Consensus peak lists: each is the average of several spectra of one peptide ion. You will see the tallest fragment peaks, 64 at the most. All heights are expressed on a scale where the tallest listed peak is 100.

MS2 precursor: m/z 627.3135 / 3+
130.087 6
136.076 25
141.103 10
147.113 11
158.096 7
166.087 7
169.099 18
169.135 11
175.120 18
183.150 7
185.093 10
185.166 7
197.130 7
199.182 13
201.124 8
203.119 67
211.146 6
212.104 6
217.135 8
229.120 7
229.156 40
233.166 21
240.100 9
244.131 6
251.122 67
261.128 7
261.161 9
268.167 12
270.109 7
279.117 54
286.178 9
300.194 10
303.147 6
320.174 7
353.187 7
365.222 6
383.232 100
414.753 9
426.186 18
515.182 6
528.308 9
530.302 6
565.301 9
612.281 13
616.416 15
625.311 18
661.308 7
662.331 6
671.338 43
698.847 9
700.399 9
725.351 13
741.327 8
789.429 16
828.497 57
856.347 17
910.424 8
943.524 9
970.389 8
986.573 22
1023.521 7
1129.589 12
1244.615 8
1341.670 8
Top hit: FMFLPDGEDPDTLVRK
Confidence: 99%
Formula: C85H130N20O26S
Cleavages seen: 9 of 15
Protein match: DNA primase (dnaG, P0ABS5)
Residues: 337-352
Organism: Escherichia coli
Annotation: 130.087: y1-NH3; 147.113: y1; 251.122: a2; 270.109: PDG internal; 279.117: b2; 414.753: y7^2; 426.186: b3; 565.301: y10^2; 616.416: y5; 662.331: y12-H2O^2; 671.338: y12^2; 828.497: y7; 943.524: y8; 1129.589: y10; 1244.615: y11; 1341.670: y12

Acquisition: Species: Escherichia coli. Precursors were fragmented using HCD.